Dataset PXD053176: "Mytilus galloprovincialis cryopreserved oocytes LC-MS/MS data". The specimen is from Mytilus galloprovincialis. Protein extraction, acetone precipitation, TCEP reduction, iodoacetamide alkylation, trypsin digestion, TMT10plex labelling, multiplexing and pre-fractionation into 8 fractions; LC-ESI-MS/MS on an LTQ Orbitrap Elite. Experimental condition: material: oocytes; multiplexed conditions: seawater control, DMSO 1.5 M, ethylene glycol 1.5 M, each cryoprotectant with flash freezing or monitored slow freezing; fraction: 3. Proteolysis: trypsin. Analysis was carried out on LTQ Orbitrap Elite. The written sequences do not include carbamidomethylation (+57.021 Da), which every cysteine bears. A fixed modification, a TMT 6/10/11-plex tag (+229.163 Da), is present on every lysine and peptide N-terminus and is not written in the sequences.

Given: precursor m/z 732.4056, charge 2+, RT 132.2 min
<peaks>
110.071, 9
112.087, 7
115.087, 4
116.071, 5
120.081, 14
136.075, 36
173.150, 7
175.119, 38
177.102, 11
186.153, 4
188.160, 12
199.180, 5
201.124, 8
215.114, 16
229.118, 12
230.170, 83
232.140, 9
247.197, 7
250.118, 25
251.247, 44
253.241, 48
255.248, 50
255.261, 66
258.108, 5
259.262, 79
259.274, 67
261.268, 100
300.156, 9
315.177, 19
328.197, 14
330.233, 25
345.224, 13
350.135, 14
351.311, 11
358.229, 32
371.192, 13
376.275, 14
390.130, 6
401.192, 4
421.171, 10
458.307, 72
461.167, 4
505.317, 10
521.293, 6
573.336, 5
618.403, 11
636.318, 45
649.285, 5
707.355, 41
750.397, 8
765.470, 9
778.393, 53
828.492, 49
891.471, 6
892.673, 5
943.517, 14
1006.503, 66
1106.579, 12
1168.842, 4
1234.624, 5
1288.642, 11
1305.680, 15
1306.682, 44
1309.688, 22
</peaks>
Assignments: 175.12 is y1 | 232.14 is y2 | 345.22 is y3 | 458.31 is y4 | 573.34 is y5 | 828.49 is y8 | 943.52 is y9 | 1106.58 is y10 | 358.23 is b1 | 521.29 is b2 | 636.32 is b3 | 707.36 is b4 | 778.39 is b5 | 891.47 is b6 | 1006.50 is b7 | 215.11 is y2-NH3 | 328.20 is y3-NH3 | 330.23 is a1 | 750.40 is a5 | 258.11 is DAA internal | 300.16 is AID internal | 350.14 is YDA internal | 371.19 is DAAI internal | 421.17 is YDAA internal | 112.09 is R-NH3 immonium | 136.08 is Y immonium | 230.17 is whole tag
Match: QYDAAIDILGR
Estimated probability: 0.99
Other candidates: -
Formula: C62[13C]4H107N16[15N]O20 | Precursor mass error: -1.1 ppm | Share of listed intensity explained: 47% | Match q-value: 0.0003 | Protein match: DnaJ homolog subfamily C member 3 (MGAL_10B059876, A0A8B6BPW4) | Protein positions: 167-177 | Stretches of unproven order: none